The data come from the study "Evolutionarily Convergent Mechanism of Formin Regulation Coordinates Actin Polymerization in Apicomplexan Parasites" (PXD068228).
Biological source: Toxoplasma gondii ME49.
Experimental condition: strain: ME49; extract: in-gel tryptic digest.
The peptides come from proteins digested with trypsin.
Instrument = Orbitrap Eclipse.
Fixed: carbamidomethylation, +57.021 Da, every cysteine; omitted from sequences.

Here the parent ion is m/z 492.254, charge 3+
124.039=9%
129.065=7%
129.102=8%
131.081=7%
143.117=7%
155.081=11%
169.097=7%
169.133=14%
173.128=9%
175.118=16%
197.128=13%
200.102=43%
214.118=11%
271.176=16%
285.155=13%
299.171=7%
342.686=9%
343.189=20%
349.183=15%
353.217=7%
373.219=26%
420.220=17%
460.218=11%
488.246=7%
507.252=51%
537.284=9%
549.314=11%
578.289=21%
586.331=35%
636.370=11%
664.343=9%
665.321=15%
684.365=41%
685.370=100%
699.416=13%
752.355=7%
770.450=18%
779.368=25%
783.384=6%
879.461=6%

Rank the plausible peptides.
- VPPALSASSSASASSR (0.99)

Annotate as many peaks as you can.
a2 = 169.13; y1 = 175.12; b2 = 197.13; y3 = 349.18; y4 = 420.22; y5 = 507.25; y6 = 578.29; b7 = 636.37; y7 = 665.32; y8 = 752.36; b10-H2O = 879.46
Likely also present: GAAVPVDPTR/2 at m/z 491.77, with b2 = 129.07; b3 = 200.10; b4 = 299.17; y3 = 373.22; y4 = 488.25; y6 = 684.37